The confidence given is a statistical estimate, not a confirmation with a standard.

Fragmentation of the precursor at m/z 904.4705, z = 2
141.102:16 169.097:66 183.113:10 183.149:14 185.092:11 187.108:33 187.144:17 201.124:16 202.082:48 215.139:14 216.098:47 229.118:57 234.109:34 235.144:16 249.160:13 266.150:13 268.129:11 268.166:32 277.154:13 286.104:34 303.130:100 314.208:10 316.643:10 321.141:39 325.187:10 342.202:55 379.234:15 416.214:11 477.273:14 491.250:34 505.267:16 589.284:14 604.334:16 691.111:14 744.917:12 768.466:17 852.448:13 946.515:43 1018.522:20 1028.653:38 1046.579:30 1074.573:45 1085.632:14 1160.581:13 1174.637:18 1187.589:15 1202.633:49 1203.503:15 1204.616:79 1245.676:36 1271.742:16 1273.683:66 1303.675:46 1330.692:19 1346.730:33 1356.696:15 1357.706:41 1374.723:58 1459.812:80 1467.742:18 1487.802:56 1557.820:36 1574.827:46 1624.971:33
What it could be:
- LDIYVWRGAQATLSNT | 0.99
Formula: C81H126N22O25
Monoisotopic mass: 1806.9264 Da
Share of listed intensity explained: 65%
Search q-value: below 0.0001
Protein match: Protein flightless-1 homolog (Flii, Q9JJ28)
Residues: 654-669
Observed mass: 1806.926 Da
Order taken from the database: L1-D2, G8-A9, A11-T12, N15-T16
Ion assignments: 303.13 (y3-H2O); 1459.81 (a13); 1204.62 (y11); 1374.72 (b12); 229.12 (b2); 1487.80 (b13); 342.20 (b3); 1202.63 (b10); 202.08 (internal SN); 216.10 (y2-H2O); 1303.68 (y12); 1574.83 (b14); 1074.57 (b9); 946.52 (b7); 321.14 (y3); 1557.82 (b14-NH3); 234.11 (y2); 491.25 (internal DIYV); 1346.73 (a12); 1046.58 (a9); 1018.52 (y10); 1174.64 (a10); 187.14 (internal TL-CO); 604.33 (b5); 505.27 (b4); 201.12 (a2); 1187.59 (y11-NH3); 1356.70 (b12-H2O); 477.27 (a4); 589.28 (y6-NH3); 215.14 (internal TL); 277.15 (internal IY); 249.16 (internal IY-CO); 416.21 (y4-H2O); 314.21 (a3)

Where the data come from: No enzymatic digestion preceded the measurement of these peptides. Spectra were acquired on Q Exactive.